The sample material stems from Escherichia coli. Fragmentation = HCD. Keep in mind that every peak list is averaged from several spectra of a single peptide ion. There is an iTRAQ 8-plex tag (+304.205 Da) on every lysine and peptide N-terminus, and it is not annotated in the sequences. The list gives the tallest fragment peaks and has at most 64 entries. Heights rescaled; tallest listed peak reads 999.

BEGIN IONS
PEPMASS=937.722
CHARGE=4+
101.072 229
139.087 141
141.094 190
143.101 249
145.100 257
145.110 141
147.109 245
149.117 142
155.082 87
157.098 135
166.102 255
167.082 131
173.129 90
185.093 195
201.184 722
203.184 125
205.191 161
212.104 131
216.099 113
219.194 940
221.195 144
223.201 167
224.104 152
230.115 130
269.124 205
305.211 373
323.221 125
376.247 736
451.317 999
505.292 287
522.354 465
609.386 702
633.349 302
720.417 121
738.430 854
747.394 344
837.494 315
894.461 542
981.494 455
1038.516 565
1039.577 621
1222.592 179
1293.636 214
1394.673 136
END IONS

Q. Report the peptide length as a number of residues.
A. 33 residues.

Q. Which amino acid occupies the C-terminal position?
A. Lysine [K].

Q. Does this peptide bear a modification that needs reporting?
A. None.

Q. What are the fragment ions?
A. {"y1": 451.317, "y2": 522.354, "y3": 609.386, "y4": 738.430, "y5": 837.494, "b1": 376.247, "b2": 505.292, "b3": 633.349, "b5": 747.394, "b6": 894.461, "b7": 981.494, "b8": 1038.516, "b10": 1222.592, "b11": 1293.636, "b12": 1394.673, "y4-H2O": 720.417, "internal GP": 155.082, "internal PS-CO": 157.098, "internal PS-H2O": 167.082, "internal PS": 185.093, "internal PN": 212.104, "internal QS": 216.099, "internal TQ": 230.115, "internal GPN": 269.124, "Q immonium": 101.072, "whole tag": 305.211}

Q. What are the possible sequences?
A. AEQGGFSGPSATQSQAGGFQGPNGSVTTVESAK
Confidence: very high, 99%
Not ruled out: none found

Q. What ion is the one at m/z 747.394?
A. What appears at m/z 747.394 is b5, namely the first 5 residues (AEQGG), charge 1+.

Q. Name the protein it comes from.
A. Protein YgiW (ygiW, P0ADU5), residues 21 to 53.

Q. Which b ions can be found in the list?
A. b1, b2, b3, b5, b6, b7, b8, b10, b11 and b12.

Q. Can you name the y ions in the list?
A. y1, y2, y3, y4 and y5.